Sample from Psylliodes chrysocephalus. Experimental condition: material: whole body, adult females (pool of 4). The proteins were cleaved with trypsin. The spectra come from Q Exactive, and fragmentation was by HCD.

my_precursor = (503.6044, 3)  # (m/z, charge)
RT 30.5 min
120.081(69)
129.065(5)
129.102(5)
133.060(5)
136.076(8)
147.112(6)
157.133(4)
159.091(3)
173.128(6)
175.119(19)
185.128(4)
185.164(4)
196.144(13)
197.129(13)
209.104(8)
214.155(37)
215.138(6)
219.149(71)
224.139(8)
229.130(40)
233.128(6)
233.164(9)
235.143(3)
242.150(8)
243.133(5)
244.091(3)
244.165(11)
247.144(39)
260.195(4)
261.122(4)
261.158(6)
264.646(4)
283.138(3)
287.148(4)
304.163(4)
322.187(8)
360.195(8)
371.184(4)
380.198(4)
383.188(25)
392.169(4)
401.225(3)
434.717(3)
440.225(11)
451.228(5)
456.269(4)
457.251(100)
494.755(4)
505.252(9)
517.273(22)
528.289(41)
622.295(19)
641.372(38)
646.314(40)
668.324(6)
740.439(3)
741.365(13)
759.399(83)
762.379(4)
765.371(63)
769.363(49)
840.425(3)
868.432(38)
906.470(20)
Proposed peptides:
  AHLEGGGFVLAPGQR | 99%
Modifications: none
Formula: C67H105N21O19
Theoretical neutral mass: 1507.7896 Da
Intensity explained: 57%
Bond coverage: 11 of 14
Source protein: Thaumatin-like protein (PSYICH_LOCUS2638, A0A9P0CM51)
Position in protein: 40-54
Precursor neutral mass: 1507.791 Da
Residues whose order the peaks leave open: A1-H2, G13-Q14
What each peak is: 175.12: y1 +R, 360.20: y3 +GQ, 457.25: y4 +P, 229.13: y4++, 528.29: y5 +A, 264.65: y5++, 641.37: y6 +L, 740.44: y7 +V, 209.10: b2 +AH, 322.19: b3 +L, 451.23: b4 +E, 283.14: b6++ +GG, 622.30: b7 +G, 769.36: b8 +F, 868.43: b9 +V, 434.72: b9++, 440.23: y4-NH3, 741.37: a8, 157.13: int. LA-CO, 185.13: int. LA, 215.14: int. LE-CO, 219.15: int. FV-CO, 243.13: int. LE, 244.09: int. EGG, 247.14: int. FV, 304.16: int. GFV, 120.08: imm. F